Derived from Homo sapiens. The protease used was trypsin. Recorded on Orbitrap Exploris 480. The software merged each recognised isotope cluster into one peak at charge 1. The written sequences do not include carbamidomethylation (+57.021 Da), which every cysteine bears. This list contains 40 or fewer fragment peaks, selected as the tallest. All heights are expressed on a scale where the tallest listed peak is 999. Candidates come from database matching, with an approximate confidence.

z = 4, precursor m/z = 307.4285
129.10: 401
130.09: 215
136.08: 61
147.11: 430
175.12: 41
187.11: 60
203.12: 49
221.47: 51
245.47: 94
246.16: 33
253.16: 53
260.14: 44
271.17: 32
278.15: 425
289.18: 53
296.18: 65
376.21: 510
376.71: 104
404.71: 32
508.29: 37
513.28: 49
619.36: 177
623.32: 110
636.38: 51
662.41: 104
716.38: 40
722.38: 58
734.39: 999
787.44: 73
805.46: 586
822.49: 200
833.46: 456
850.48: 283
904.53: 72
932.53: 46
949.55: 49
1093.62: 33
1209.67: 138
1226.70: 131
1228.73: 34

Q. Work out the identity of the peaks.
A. 147.11 (y1 +K), 278.15 (y2 +M), 129.10 (b2++ +KK), 636.38 (b5 +IEH), 376.21 (b6++ +D), 850.48 (b7 +V), 949.55 (b8 +V), 130.09 (y1-NH3), 260.14 (y2-H2O), 619.36 (b5-NH3), 734.39 (b6-NH3), 833.46 (b7-NH3), 932.53 (b8-NH3), 822.49 (a7), 1226.70 (precursor), 508.29 (int KIEH)

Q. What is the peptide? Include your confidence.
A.
1. KKIEHDVVMK, 99%

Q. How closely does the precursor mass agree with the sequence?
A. Since the calculated m/z is 307.4286, the error works out to -0.3 ppm.